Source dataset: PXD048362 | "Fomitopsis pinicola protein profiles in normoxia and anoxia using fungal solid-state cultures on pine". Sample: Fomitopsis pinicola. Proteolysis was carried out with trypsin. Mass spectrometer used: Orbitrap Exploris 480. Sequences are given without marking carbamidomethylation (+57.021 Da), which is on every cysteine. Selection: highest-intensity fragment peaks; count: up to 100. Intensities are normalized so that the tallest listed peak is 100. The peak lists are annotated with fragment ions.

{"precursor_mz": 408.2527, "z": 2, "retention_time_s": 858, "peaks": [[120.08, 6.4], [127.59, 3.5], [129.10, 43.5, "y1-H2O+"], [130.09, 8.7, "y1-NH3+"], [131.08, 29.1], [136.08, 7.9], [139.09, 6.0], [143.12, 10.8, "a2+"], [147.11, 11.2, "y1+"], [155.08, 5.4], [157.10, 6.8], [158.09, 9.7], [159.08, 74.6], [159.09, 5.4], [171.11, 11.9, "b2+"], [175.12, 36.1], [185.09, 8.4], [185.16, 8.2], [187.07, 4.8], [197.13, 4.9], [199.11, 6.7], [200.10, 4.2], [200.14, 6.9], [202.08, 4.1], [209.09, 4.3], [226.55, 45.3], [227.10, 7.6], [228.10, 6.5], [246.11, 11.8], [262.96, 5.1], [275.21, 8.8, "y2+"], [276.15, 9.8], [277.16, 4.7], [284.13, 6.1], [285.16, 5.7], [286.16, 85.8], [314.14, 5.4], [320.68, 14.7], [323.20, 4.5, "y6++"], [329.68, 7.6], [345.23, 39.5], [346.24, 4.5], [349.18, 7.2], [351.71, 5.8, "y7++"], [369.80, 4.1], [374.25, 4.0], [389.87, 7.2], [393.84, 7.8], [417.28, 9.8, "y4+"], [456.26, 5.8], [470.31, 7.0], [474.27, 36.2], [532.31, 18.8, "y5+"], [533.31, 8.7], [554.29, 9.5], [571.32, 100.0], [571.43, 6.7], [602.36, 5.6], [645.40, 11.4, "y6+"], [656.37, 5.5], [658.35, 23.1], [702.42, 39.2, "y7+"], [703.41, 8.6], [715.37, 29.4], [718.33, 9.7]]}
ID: LGIDAAKK
P(correct): 0.90
Theoretical neutral mass: 814.4913 Da
Error: -0.5 ppm
Share of listed intensity explained: 19%
Bond coverage: 6 of 7
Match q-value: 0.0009
Precursor neutral mass: 814.491 Da